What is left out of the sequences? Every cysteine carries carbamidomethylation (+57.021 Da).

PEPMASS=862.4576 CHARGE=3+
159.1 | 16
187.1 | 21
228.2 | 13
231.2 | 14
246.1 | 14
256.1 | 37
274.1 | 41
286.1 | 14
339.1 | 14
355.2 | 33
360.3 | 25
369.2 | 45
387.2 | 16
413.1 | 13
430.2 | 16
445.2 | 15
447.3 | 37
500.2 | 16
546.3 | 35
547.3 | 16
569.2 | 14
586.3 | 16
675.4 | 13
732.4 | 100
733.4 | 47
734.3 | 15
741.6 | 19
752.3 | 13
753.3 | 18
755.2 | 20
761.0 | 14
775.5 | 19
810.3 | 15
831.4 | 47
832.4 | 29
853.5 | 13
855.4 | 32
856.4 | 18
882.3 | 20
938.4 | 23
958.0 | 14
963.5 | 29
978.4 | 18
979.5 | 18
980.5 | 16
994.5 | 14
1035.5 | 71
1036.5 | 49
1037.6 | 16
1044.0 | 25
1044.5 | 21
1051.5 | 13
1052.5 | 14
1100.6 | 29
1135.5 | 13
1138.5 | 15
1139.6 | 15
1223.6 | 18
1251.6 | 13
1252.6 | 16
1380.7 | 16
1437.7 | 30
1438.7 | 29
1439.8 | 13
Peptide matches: {"DASLIQARPEGIEGIGFVGEVSNVK": "high, 99%"}
Modifications: none
Formula: C113H185N31O38
Intensity explained: 62%
Bonds covered: 19 of 24
Source protein: Acetylglutamate kinase (argB, Q116Q9)
Location: 134-158
Annotation: 732.4 (y(7)) | 1035.5 (y(10)) | 1036.5 (y(10) iso1) | 733.4 (y(7) iso1) | 831.4 (y(8)) | 369.2 (b(4)-H2O) | 274.1 (b(3)) | 256.1 (b(3)-H2O) | 447.3 (y(4)) | 546.3 (y(5)) | 855.4 (b(8)) | 1437.7 (b(14)) | 832.4 (y(8) iso1) | 1438.7 (b(14) iso1) | 360.3 (y(3)) | 1044.0 (y(20)++) | 187.1 (b(2)) | 856.4 (b(8) iso1) | 978.4 (y(9)) | 753.3 (y(15)++) | 1380.7 (b(13)) | 430.2 (y(4)-NH3) | 500.2 (b(5)) | 547.3 (y(5) iso1) | 159.1 (a(2)) | 387.2 (b(4)) | 1138.5 (b(11)) | 246.1 (y(2)) | 1251.6 (b(12)) | 675.4 (y(6)) | 228.2 (y(2)-H2O)

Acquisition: The sample comes from Trichodesmium erythraeum IMS101. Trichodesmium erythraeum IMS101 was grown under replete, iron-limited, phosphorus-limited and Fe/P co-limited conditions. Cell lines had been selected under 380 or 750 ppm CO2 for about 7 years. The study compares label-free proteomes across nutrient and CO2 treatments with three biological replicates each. Recorded for this sample: strain: IMS101. For digestion, trypsin was used. Data were collected on Orbitrap Fusion. Low-resolution MS/MS; allow 0.5 m/z on fragment masses.